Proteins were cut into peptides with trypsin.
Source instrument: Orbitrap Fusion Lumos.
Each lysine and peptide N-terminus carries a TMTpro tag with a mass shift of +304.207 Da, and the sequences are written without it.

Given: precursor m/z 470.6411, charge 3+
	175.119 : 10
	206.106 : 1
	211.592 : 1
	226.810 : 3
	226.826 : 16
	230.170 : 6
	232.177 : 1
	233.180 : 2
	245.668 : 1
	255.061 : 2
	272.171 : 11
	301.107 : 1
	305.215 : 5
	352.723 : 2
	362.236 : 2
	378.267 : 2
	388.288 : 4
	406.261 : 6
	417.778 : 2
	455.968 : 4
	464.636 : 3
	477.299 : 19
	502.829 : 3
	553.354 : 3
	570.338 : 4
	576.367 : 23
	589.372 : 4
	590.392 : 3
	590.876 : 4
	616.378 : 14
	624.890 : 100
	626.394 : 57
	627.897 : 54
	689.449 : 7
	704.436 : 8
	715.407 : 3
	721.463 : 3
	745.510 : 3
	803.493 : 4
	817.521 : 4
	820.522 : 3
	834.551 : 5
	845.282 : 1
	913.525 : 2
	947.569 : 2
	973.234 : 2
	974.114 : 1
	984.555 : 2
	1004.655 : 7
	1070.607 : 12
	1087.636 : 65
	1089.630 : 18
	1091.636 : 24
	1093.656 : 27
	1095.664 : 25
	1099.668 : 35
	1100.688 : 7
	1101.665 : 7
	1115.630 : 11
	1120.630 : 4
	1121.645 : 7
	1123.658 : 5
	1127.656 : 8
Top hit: TAVINKR
Estimated confidence: 0.98
Theoretical neutral mass: 1408.9011 Da; Mass error: +0.2 ppm; Intensity explained: 17%; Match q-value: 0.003; Order not shown by the fragments: none
Fragment matches: 175.119 [y1], 305.215 [tag ion], 352.723 [y3-NH3++], 378.267 [a1], 406.261 [b1], 417.778 [y4++], 464.636 [precursor-H2O+++], 477.299 [b2], 502.829 [y6++], 576.367 [b3], 590.392 [y2-NH3], 689.449 [b4], 704.436 [y3-NH3], 721.463 [y3], 803.493 [b5], 817.521 [y4-NH3], 834.551 [y4], 1004.655 [y6]